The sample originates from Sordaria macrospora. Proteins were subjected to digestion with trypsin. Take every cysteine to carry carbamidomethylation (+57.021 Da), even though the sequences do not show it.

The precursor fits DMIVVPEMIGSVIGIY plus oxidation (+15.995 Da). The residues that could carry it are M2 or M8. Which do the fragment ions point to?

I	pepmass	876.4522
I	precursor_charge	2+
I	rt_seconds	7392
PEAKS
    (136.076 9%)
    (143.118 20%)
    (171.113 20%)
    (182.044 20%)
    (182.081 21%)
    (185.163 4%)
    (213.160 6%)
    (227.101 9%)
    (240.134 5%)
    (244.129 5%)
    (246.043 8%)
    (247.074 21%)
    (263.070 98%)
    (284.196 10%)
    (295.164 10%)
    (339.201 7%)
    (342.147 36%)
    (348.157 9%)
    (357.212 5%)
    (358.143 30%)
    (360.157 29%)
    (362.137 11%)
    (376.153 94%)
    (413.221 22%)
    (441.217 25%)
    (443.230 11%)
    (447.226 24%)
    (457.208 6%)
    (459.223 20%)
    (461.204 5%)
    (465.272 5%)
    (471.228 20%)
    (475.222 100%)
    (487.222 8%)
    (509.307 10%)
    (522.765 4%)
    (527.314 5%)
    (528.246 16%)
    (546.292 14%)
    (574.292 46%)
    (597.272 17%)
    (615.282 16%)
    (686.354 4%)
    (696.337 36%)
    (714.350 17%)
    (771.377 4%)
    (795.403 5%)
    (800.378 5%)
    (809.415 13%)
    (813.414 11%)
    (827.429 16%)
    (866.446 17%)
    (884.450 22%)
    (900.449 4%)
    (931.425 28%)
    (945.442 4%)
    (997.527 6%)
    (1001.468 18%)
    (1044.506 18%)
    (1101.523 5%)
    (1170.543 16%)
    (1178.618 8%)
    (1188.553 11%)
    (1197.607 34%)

The ion evidence from b_2 at 263.070, b_3 at 376.153 and b_4 at 475.222 matches a modified M2 and not a modification on M8. With the modification at M2, the peptide reads DM(+15.99)IVVPEMIGSVIGIY.

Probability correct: 0.99
Labelled peaks: b_4 at 475.222, b_2 at 263.070, b_3 at 376.153, b_5 at 574.292, b_3-H2O at 358.143, b_8 at 931.425, a_4 at 447.226, y_1 at 182.081, IG internal at 171.113, IG-CO internal at 143.118, PEMI internal at 471.228, b_9 at 1044.506, PEMIG internal at 528.246, b_11-H2O at 1170.543, PEMIGS internal at 615.282, a_5 at 546.292, b_11 at 1188.553, y_2 at 295.164, IGI internal at 284.196, PE internal at 227.101, a_3 at 348.157, immonium Y at 136.076, y_11 at 1178.618, IV internal at 213.160, b_4-H2O at 457.208, b_10 at 1101.523, y_4 at 465.272, b_7 at 800.378, GSV internal at 244.129, IGSV internal at 357.212, IV-CO internal at 185.163